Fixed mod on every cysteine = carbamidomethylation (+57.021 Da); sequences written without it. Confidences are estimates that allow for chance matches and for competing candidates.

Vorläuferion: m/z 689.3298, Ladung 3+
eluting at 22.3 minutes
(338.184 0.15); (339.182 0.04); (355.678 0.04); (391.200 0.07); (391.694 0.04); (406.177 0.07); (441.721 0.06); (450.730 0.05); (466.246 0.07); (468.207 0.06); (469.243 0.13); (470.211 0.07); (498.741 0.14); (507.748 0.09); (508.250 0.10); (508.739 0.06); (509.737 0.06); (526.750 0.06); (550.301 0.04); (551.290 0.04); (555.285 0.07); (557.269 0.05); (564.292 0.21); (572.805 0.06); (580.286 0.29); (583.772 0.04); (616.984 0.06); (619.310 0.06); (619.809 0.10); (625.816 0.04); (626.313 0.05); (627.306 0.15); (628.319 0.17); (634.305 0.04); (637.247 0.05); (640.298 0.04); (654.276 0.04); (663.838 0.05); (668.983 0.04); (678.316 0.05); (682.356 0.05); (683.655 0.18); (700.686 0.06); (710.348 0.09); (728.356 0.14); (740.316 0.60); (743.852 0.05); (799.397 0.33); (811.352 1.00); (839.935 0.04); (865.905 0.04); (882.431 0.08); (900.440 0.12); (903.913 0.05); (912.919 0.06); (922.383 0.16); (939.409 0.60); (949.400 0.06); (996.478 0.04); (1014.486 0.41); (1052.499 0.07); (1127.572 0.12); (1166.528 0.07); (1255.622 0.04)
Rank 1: KNPESATATNLQACNQYR
Chance of being right: 0.99
Mods: only the fixed ones; Chemical formula: C84H136N28O31S; Theoretical neutral mass: 2064.9647 Da; Error: +1.4 ppm; Share of listed intensity explained: 86%; Cleavages seen: 12 of 17; Measured neutral mass: 2064.968 Da; Order not fixed by the main ion series: K1-E4, S5-A6, Y17-R18
Peak identities:
(338.184 0.15) [y2]; (339.182 0.04) [?]; (355.678 0.04) [b7-H2O(2+)]; (391.200 0.07) [b8-H2O(2+)]; (391.694 0.04) [b8-NH3(2+)]; (406.177 0.07) [y6(2+)]; (441.721 0.06) [b9-H2O(2+)]; (450.730 0.05) [b9(2+)]; (466.246 0.07) [y3]; (468.207 0.06) [?]; (469.243 0.13) [b4]; (470.211 0.07) [y7(2+)]; (498.741 0.14) [b10-H2O(2+)]; (507.748 0.09) [b10(2+)]; (508.250 0.10) [b10(2+) isotope]; (508.739 0.06) [?]; (509.737 0.06) [?]; (526.750 0.06) [y8(2+)]; (550.301 0.04) [?]; (551.290 0.04) [?]; (555.285 0.07) [b11-H2O(2+)]; (557.269 0.05) [?]; (564.292 0.21) [b11(2+)]; (572.805 0.06) [?]; (580.286 0.29) [y4]; (583.772 0.04) [y9(2+)]; (616.984 0.06) [?]; (619.310 0.06) [b12-H2O(2+)]; (619.809 0.10) [b12-NH3(2+)]; (625.816 0.04) [?]; (626.313 0.05) [?]; (627.306 0.15) [b6]; (628.319 0.17) [b12(2+)]; (634.305 0.04) [y10(2+)]; (637.247 0.05) [?]; (640.298 0.04) [?]; (654.276 0.04) [?]; (663.838 0.05) [b13(2+)]; (668.983 0.04) [?]; (678.316 0.05) [?]; (682.356 0.05) [?]; (683.655 0.18) [precursor-NH3(3+)]; (700.686 0.06) [?]; (710.348 0.09) [b7-H2O]; (728.356 0.14) [b7]; (740.316 0.60) [y5]; (743.852 0.05) [b14(2+)]; (799.397 0.33) [b8]; (811.352 1.00) [y6]; (839.935 0.04) [?]; (865.905 0.04) [?]; (882.431 0.08) [b9-H2O]; (900.440 0.12) [b9]; (903.913 0.05) [y16-NH3(2+)]; (912.919 0.06) [?]; (922.383 0.16) [y7-NH3]; (939.409 0.60) [y7]; (949.400 0.06) [?]; (996.478 0.04) [b10-H2O]; (1014.486 0.41) [b10]; (1052.499 0.07) [y8]; (1127.572 0.12) [b11]; (1166.528 0.07) [y9]; (1255.622 0.04) [b12]

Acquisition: Species: Adineta vaga. Sample conditions: material: whole animal soluble protein extract. Digestion: trypsin. Instrument: timsTOF Pro.